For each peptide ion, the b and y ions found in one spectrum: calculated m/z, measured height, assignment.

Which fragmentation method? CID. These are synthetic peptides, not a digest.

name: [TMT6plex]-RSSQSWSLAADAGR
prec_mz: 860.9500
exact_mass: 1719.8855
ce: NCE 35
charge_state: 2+
          mz          int   assignment
--------------------------------------
     303.178          430           y3
     386.271           60           b1
     418.204           20           y4
     473.303           50           b2
     473.741           20         y9^2
     489.242           10           y5
     560.335           40           b3
     581.286           50        y11^2
     616.833           50         b9^2
     652.351           50        b10^2
     673.363           50           y7
     688.394           30           b4
     709.865          340        b11^2
     745.383           50        b12^2
     760.395          120           y8
     773.894          120        b13^2
     775.426           40           b5
     946.474           40           y9
     961.505           40           b6
    1033.506           50          y10
    1048.537           30           b7
    1161.621           60           b8
    1232.658           40           b9
    1248.597           60          y12
    1303.696           30          b10
    1335.629          110          y13
    1418.723         1000          b11
    1489.760           10          b12
    1546.781           80          b13

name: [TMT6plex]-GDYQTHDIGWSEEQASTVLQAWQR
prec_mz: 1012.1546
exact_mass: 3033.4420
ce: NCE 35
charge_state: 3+
          mz          int   assignment
--------------------------------------
     402.219          129           b2
     450.756           32         y7^2
     466.227           65         b6^2
     489.257          226           y3
     523.741          548         b7^2
     544.796           32         y9^2
     560.294          323           y4
     565.282           65           b3
     580.315          290        y10^2
     608.793          323         b9^2
     688.353          484           y5
     693.341          290           b4
     701.833          323        b10^2
     708.865           65        y12^2
     745.349          161        b11^2
     773.386          194        y13^2
     794.388          226           b5
     801.437         1000           y6
     809.870          226        b12^2
     816.902           65        y14^2
     874.392          581        b13^2
     900.505          355           y7
     909.942          161        y15^2
     931.447          258           b6
     938.453          903        y16^2
     973.940          516        b15^2
     994.995          742        y17^2
    1001.553          258           y8
    1017.456           97        b16^2
    1046.474          355           b7
    1052.508          129        y18^2
    1067.979          129        b17^2
    1088.585          645           y9
    1117.514          161        b18^2
    1121.038           65        y19^2
    1159.558          807           b8
    1171.562           97        y20^2
    1174.056          194        b19^2
    1216.580          161           b9
    1235.591           65        y21^2
    1238.085          613        b20^2
    1273.604          419        b21^2
    1287.680          258          y11
    1317.123           65        y22^2
    1366.643          161        b22^2
    1374.636           65        y23^2
    1402.659          161          b10
    1416.723          194          y12
    1430.672          226        b23^2
    1545.766           97          y13
    1632.798          161          y14
    1875.835           97          b14

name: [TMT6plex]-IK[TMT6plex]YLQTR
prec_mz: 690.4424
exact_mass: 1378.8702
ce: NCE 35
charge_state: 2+
          mz          int   assignment
--------------------------------------
     259.158           57         y4^2
     276.167           76           y2
     343.254          377           b1
     404.225          113           y3
     488.833          321         b4^2
     517.309          283           y4
     519.319          170         y6^2
     552.863          868         b5^2
     603.387         1000         b6^2
     680.373          604           y5
     700.512          321           b2
     863.576          245           b3
     976.660          302           b4
    1037.630          773           y6
    1104.718          283           b5
    1205.766          698           b6

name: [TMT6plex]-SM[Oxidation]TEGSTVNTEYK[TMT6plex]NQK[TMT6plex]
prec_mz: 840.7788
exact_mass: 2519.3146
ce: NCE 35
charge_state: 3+
          mz          int   assignment
--------------------------------------
     569.853         1000         y5^2
     618.377          500           y3
     741.919          500         y8^2
     791.454          500         y9^2
     914.004         1000        y12^2
     978.526          500        y13^2

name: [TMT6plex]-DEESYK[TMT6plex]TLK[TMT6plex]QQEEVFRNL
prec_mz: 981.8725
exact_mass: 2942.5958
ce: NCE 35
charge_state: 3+
          mz          int   assignment
--------------------------------------
     345.197          174           b1
     402.246           43           y3
     474.240           72           b2
     549.314           43           y4
     603.282          130           b3
     605.821           58         b6^2
     648.383          203           y5
     656.345           58         b7^2
     690.314           58           b4
     712.887           58         b8^2
     760.425          101        y10^2
     777.425          275           y6
     816.967          116        y11^2
     853.378           72           b5
     867.491         1000        y12^2
     891.516          348         b9^2
     906.468          362           y7
     955.546          188        b10^2
    1019.575          116        b11^2
    1034.526          101           y8
    1046.120           87        y13^2
    1084.096          391        b12^2
    1127.652           58        y14^2
    1148.617          377        b13^2
    1162.585          188           y9
    1171.168          333        y15^2
    1198.152          203        b14^2
    1210.636           43           b6
    1235.689           87        y16^2
    1271.686          159        b15^2
    1300.210          116        y17^2
    1311.683           14           b7
    1349.736           58        b16^2
    1406.758           29        b17^2
    1519.843           72          y10
    1632.927           14          y11
    1733.975           43          y12

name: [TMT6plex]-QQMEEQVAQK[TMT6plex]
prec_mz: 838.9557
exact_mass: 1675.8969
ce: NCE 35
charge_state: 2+
          mz          int   assignment
--------------------------------------
     358.229          410           b1
     376.276          570           y1
     486.287          520           b2
     504.334          500           y2
     575.371          980           y3
     596.316           10         y8^2
     617.328          360           b3
     660.345           10         y9^2
     674.440          430           y4
     746.370          750           b4
     802.498          520           y5
     875.413          710           b5
     931.541          610           y6
    1003.472          830           b6
    1060.584          480           y7
    1102.540         1000           b7
    1173.577          670           b8
    1191.624          570           y8
    1301.636          660           b9
    1319.683          550           y9

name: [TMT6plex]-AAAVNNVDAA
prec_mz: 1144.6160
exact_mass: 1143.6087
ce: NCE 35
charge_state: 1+
          mz          int   assignment
--------------------------------------
     372.244           70           b2
     443.282          140           b3
     542.350          180           b4
     656.393          160           b5
     770.436          330           b6
     869.504          400           b7
     984.531         1000           b8
    1055.568          560           b9

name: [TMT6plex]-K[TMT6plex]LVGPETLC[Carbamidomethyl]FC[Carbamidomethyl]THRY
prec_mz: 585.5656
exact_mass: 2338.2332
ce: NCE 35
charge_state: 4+
          mz          int   assignment
--------------------------------------
     182.081           30           y1
     238.124           20         y3^2
     288.648           40         y4^2
     294.218           90         b1^2
     295.134           20         y6^3
     338.182          130           y2
     350.760          130         b2^2
     368.663           50         y5^2
     386.172           90         y8^3
     400.294          240         b3^2
     419.855           30         y9^3
     428.805          300         b4^2
     442.198          120         y6^2
     462.869           60        y10^3
     475.241          220           y3
     477.331           60         b5^2
     495.220          140        y11^3
     514.227          150        y12^3
     522.213          310         y7^2
     541.852         1000         b6^2
     547.250          100        y13^3
     576.289          440           y4
     587.428           10           b1
     592.376          900         b7^2
     629.279          120         y9^2
     648.918          990         b8^2
     668.027           60        b13^3
     693.800           20        y10^2
     700.512           40           b2
     720.060          290        b14^3
     728.934          910         b9^2
     736.320          430           y5
     742.326           40        y11^2
     770.837           70        y12^2
     799.581          520           b3
     802.468          190        b10^2
     820.371           40        y13^2
     856.602           30           b4
     882.483           40        b11^2
     883.388          390           y6
     933.007           30        b12^2
    1043.419          220           y7
    1156.503           10           y8

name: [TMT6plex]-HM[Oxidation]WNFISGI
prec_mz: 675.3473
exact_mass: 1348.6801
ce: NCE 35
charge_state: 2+
          mz          int   assignment
--------------------------------------
     276.155           50           y3
     367.229           30           b1
     389.239           50           y4
     407.697          130         b4^2
     481.231         1000         b5^2
     514.265           60           b2
     536.308           30           y5
     537.773          380         b6^2
     581.289          380         b7^2
     609.800          270         b8^2
     650.351           20           y6
     700.344           40           b3
     814.387           80           b4
     836.430           10           y7
     961.455          150           b5
    1074.539          190           b6

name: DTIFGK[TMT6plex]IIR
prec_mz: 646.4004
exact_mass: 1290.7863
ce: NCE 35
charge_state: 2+
          mz          int   assignment
--------------------------------------
     288.203           20           y2
     401.287           10           y3
     408.287           20         y5^2
     446.260           10         b6^2
     481.821           30         y6^2
     538.363           50         y7^2
     588.887         1000         y8^2
     815.566           40           y5
     891.514           30           b6
     962.635           40           y6
    1004.598           30           b7
    1117.682           80           b8

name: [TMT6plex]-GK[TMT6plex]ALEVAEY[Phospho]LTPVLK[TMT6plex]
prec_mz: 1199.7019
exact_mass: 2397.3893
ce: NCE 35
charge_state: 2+
          mz          int   assignment
--------------------------------------
     376.276          390           y1
     489.360          400           y2
     571.825           80         y7^2
     588.428          120           y3
     628.884          100         b8^2
     636.346           90         y8^2
     644.450          310           b2
     671.865          120         y9^2
     685.481          970           y4
     715.487          290           b3
     721.399           40        y10^2
     750.399          120         b9^2
     785.920           80        y11^2
     786.529          150           y5
     806.941          130        b10^2
     828.571          360           b4
     842.462           90        y12^2
     857.465          280        b11^2
     877.981          200        y13^2
     899.613          210           y6
     905.991          250        b12^2
     955.526          190        b13^2
     957.613          790           b5
    1012.068          180        b14^2
    1056.682          880           b6
    1127.719         1000           b7
    1142.642          970           y7
    1256.761          340           b8
    1271.685          130           y8
    1342.722          450           y9
    1441.791          340          y10
    1499.791          250           b9
    1570.833          120          y11
    1612.875          240          b10
    1683.917          120          y12
    1713.923          250          b11
    1754.954           70          y13
    1910.044          160          b13

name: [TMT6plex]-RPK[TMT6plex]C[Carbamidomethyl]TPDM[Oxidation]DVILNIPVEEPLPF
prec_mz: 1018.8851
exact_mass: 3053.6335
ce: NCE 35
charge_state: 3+
          mz          int   assignment
--------------------------------------
     473.276           50           y4
     602.318           10           y5
     657.374           70         b7^2
     731.361           10           y6
     788.405           80         b9^2
     830.429           10           y7
     837.939           30        b10^2
     840.582           30           b3
     894.481          210        b11^2
     927.482          160           y8
     951.023           60        b12^2
    1000.613           60           b4
    1008.045           30        b13^2
    1040.566           20           y9
    1064.587          220        b14^2
    1154.609           20          y10
    1162.647           70        b16^2
    1227.168           90        b17^2
    1267.693           10          y11
    1291.690          700        b18^2
    1313.740           20           b7
    1340.216           10        b19^2
    1396.758         1000        b20^2
    1575.802           10           b9